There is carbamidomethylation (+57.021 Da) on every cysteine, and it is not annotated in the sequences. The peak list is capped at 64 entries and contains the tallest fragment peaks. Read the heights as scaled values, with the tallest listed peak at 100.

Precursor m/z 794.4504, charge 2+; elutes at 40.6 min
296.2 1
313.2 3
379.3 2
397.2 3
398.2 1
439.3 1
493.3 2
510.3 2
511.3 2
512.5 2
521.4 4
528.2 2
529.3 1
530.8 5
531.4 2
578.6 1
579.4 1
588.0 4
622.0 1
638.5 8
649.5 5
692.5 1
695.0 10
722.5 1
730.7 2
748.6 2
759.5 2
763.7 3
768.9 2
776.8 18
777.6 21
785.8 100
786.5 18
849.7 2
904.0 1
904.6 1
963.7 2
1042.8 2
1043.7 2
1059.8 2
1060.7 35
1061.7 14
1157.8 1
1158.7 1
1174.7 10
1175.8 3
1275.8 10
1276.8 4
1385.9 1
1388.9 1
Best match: QAITNPNTVQSIK(+8)R(+10)
Reliability: firm
PTMs: a heavy SILAC label on K13 and a heavy SILAC label on R14
Precursor mass error: +0.2 ppm
Protein's organism: Staphylococcus aureus
Neutral mass: 1586.886 Da
Matched peaks:
521.4: y4
649.5: y5
748.6: y6
849.7: y7
1060.7: y9
530.8: y9 2+
1174.7: y10
588.0: y10 2+
1275.8: y11
638.5: y11 2+
695.0: y12 2+
313.2: b3
1043.7: y9-NH3
397.2: b4-NH3
510.3: b5-H2O
785.8: precursor-H2O 2+
398.2: b4-NH3 iso1
1061.7: y9 iso1
1175.8: y10 iso1
1276.8: y11 iso1

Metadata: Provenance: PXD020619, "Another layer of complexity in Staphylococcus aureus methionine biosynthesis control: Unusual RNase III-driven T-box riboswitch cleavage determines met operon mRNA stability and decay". Species sampled: Staphylococcus aureus subsp. aureus str. Newman. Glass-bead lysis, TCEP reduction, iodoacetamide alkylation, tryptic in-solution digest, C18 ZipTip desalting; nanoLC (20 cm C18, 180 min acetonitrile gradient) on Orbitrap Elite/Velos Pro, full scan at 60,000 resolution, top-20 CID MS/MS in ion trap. Digested with trypsin. Fragmentation: CID. Fragment tolerance: 0.5 m/z.